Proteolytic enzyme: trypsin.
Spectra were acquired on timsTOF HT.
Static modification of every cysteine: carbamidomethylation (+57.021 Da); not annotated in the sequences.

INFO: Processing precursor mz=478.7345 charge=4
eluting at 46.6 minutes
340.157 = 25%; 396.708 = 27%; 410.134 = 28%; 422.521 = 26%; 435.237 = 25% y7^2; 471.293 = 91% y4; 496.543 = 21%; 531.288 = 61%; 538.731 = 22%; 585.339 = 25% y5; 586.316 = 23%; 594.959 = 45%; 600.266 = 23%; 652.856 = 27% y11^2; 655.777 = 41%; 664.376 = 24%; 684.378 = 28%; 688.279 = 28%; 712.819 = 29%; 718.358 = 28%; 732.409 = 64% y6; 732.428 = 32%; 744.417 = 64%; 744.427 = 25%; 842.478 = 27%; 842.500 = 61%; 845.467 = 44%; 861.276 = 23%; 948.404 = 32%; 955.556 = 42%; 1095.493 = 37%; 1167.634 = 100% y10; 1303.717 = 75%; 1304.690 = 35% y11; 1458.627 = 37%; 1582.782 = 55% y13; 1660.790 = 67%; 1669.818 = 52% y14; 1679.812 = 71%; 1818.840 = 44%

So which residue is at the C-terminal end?
Lysine, K.

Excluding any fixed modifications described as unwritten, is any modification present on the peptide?
None to report.

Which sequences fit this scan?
{"NQSDYHANLHFNPQVK": 0.99}

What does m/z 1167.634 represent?
mz=1167.634; ion=y10; description=the last 10 residues (ANLHFNPQVK), charge 1+

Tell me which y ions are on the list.
y4, y5, y6, y7, y10, y11, y13 and y14.

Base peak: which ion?
What appears at m/z 1167.634 is y10, namely the last 10 residues (ANLHFNPQVK), charge 1+.